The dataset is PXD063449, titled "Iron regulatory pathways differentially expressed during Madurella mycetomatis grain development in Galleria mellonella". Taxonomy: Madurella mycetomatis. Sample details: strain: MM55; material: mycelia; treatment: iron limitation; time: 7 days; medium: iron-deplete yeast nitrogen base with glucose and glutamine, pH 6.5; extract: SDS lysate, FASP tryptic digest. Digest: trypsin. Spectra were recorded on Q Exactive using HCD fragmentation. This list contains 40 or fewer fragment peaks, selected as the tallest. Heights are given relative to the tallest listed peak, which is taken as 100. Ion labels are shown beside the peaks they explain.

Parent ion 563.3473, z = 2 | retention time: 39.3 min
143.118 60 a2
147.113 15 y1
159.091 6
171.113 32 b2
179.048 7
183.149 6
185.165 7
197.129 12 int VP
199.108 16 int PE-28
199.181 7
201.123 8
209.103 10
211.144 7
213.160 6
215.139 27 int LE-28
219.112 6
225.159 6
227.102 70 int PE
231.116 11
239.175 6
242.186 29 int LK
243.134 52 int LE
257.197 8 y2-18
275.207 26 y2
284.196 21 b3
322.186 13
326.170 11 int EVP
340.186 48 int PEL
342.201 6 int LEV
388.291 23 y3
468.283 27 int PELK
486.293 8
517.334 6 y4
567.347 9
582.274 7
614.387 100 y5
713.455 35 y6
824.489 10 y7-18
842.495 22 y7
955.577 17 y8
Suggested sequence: GLLEVPELKK
Est. probability: 99%
Calculated mass: 1124.6805 Da; Precursor error: -0.4 ppm; Intensity explained: 84%; Order not shown by the fragments: G1-L2